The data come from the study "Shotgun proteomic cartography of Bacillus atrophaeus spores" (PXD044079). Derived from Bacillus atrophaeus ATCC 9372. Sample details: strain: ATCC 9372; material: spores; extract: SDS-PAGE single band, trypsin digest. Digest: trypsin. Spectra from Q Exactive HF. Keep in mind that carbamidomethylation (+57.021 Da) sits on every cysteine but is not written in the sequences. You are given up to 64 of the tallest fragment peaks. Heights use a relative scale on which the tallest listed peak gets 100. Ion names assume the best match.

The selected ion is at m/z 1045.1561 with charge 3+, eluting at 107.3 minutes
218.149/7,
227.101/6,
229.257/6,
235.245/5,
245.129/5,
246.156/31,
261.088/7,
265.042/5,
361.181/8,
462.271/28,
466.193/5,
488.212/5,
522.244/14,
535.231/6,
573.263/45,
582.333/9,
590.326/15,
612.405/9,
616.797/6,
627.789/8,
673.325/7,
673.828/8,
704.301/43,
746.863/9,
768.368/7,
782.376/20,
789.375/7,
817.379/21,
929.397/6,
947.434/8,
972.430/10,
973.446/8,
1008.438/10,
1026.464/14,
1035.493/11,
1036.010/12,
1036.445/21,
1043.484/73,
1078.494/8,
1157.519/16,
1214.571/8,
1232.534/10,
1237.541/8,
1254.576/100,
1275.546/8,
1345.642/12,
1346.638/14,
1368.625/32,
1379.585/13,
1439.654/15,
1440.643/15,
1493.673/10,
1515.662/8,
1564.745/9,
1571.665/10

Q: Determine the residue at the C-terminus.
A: Arginine (R).

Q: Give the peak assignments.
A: int PE at 227.101, int IM at 245.129, y2 at 246.156, b2 at 261.088, y3 at 361.181, b4 at 488.212, y9++ at 522.244, y5 at 573.263, y11++ at 627.789, b12++ at 673.325, b12++ isotope at 673.828, y6 at 704.301, b13++ at 746.863, b14++ at 782.376, y7 at 817.379, y8-NH3 at 929.397, y9-NH3 at 1026.464, b9 at 1036.445, y9 at 1043.484, y10 at 1157.519, b11-H2O at 1214.571, y11-NH3 at 1237.541, y11 at 1254.576, b12 at 1345.642, b12 isotope at 1346.638, y12 at 1368.625, y13 at 1439.654, y27-H2O++ at 1493.673

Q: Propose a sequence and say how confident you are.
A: EMVQSM(ox)AKDPVIFAMANPNPEIMPDDAR
Certainty: 98%